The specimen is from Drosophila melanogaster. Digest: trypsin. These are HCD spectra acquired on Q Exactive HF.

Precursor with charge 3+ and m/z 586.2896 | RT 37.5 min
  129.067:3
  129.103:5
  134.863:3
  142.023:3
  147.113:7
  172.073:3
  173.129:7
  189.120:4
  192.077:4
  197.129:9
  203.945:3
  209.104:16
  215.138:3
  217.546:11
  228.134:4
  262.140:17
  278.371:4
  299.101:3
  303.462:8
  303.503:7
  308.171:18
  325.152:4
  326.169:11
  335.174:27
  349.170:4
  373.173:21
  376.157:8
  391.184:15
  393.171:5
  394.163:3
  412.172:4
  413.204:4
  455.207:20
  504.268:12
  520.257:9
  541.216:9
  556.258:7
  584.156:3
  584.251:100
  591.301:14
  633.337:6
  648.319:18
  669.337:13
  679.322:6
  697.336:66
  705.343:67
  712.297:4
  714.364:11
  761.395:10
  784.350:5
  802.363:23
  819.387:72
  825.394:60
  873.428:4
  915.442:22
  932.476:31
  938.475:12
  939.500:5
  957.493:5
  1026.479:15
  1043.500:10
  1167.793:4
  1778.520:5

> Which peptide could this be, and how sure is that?
AHVM[+15.9949]EIQLNGGSIEDK
Assignment confidence: almost certain, 99%

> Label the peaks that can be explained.
  584.251 b5
  819.387 y8
  705.343 y7
  697.336 b6
  825.394 b7
  932.476 y9
  802.363 y8-NH3
  915.442 y9-NH3
  373.173 y3-H2O
  455.207 b4
  648.319 y6
  308.171 b3
  262.140 y2
  209.104 b2
  391.184 y3
  591.301 y5
  669.337 a6
  504.268 y4
  938.475 b8
  1043.500 y10-NH3
  761.395 b7-CH4SO
  520.257 b5-CH4SO
  376.157 internal-VM[+15.9949]E
  556.258 a5
  147.113 y1
  679.322 b6-H2O
  633.337 b6-CH4SO
  129.103 y1-H2O
  413.204 b7²⁺
  228.134 internal-LN
  349.170 b6²⁺
  172.073 internal-NG

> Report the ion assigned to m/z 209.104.
The peak at m/z 209.104 comes from b2, that is, the first 2 residues (AH), charge 1+.

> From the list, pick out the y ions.
y1, y2, y3, y4, y5, y6, y7, y8 and y9.

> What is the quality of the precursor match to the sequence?
The calculated m/z comes out at 586.2893, for an error of +0.5 ppm.